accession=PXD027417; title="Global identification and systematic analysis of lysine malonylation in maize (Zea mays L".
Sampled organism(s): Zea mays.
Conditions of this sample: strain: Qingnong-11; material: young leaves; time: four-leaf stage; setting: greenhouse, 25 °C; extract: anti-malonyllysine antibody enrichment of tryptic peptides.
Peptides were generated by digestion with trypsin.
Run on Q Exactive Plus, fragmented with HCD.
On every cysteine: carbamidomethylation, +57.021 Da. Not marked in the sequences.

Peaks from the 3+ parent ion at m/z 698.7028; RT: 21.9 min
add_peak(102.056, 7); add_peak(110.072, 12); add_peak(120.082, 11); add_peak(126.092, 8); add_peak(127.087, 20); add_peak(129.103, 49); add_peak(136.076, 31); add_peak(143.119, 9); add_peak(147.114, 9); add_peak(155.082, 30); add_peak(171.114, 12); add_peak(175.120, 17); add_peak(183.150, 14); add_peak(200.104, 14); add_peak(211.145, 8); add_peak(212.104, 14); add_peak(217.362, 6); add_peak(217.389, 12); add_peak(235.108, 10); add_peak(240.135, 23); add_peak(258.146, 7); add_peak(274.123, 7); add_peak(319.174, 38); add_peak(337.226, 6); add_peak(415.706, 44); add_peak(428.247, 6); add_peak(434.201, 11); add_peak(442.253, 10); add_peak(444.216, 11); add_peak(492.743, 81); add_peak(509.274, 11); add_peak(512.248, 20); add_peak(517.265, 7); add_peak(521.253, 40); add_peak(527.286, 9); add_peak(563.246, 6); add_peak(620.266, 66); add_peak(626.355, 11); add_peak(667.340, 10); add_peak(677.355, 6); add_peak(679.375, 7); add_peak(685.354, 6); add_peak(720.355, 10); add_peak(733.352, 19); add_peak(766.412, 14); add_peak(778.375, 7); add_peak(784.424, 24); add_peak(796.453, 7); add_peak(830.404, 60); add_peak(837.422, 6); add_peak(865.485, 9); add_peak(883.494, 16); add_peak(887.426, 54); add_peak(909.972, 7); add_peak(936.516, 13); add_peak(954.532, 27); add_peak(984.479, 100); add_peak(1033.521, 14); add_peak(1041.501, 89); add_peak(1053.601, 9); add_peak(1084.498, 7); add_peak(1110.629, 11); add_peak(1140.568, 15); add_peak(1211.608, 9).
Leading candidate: EKPSVGSVVAVGPGPLGEDGSR [firm]
Modified residues: none
Formula: C89H148N26O32
Theoretical neutral mass: 2093.0753 Da
Mass error: +5.4 ppm
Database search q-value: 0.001
Neutral mass: 2093.087 Da
Stretches of unproven order: E1-K2, P3-S7, G20-S21
Peak labels: y10 = 984.479, y11 = 1041.501, y10++ = 492.743, y6 = 620.266, y8 = 830.404, y9 = 887.426, y8++ = 415.706, y11++ = 521.253, y3 = 319.174, internal-GP = 155.082, b10 = 954.532, b8 = 784.424, b2-H2O = 240.135, y11-H2O++ = 512.248, internal-GP-CO = 127.087, y7 = 733.352, y1 = 175.120, b9 = 883.494, y12 = 1140.568, internal-GPG = 212.104, internal-PL-CO = 183.150, b10-H2O = 936.516, internal-VA = 171.114, y4 = 434.201, y9++ = 444.216, b12 = 1110.629, b9++ = 442.253, b7-H2O = 667.340, internal-PSVGSV = 527.286, b11 = 1053.601, internal-VA-CO = 143.119, y13 = 1211.608, b9-H2O = 865.485, internal-PL = 211.145, y20-H2O++ = 909.972, b2 = 258.146, a1 = 102.056, y5 = 563.246, b7 = 685.354